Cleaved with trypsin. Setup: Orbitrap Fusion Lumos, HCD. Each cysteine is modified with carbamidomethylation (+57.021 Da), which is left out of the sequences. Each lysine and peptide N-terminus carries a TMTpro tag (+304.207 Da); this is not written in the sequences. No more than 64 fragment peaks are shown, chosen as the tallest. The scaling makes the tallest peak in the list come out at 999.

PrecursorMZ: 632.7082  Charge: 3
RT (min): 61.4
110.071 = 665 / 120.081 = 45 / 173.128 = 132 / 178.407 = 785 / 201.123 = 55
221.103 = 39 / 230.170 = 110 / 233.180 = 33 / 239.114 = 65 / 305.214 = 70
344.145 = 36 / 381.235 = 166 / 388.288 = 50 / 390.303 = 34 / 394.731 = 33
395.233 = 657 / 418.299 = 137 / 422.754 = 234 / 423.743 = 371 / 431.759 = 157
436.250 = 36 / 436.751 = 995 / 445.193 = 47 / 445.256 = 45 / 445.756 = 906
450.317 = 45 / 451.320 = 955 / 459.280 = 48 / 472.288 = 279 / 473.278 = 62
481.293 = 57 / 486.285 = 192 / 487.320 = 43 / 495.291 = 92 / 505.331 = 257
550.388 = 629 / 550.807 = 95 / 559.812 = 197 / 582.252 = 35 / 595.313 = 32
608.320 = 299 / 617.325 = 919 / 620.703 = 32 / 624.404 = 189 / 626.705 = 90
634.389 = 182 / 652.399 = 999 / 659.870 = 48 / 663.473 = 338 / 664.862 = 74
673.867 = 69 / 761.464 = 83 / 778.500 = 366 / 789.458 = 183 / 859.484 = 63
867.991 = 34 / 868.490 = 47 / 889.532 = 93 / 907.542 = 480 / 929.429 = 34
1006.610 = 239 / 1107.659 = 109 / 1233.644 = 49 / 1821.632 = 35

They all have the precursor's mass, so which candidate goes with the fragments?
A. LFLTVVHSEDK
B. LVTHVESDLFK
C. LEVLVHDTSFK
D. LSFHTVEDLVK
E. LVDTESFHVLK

Answer: D (LSFHTVEDLVK).

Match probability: 0.99
Annotation: 652.40 b3, 436.75 b5-H2O++, 451.32 y1, 617.33 b8++, 445.76 b5++, 110.07 imm H, 395.23 b4++, 550.39 y2, 907.54 y5, 778.50 y4, 663.47 y3, 608.32 b8-H2O++, 505.33 b2, 1006.61 y6, 559.81 b7++, 486.29 b6-H2O++, 624.40 a3, 789.46 b4, 634.39 b3-H2O, 418.30 b1, 173.13 int(TV-CO), 1107.66 y7, 550.81 b7-H2O++, 889.53 y5-H2O, 495.29 b6++, 626.71 p-H2O+++, 761.46 a4, 664.86 b9-H2O++, 305.21 cleaved tag, 673.87 b9++, 239.11 int(HT), 201.12 int(TV), 1233.64 b8, 445.19 int(TVED), 120.08 imm F, 487.32 b2-H2O, 221.10 int(HT-H2O), 344.15 int(VED), 390.30 a1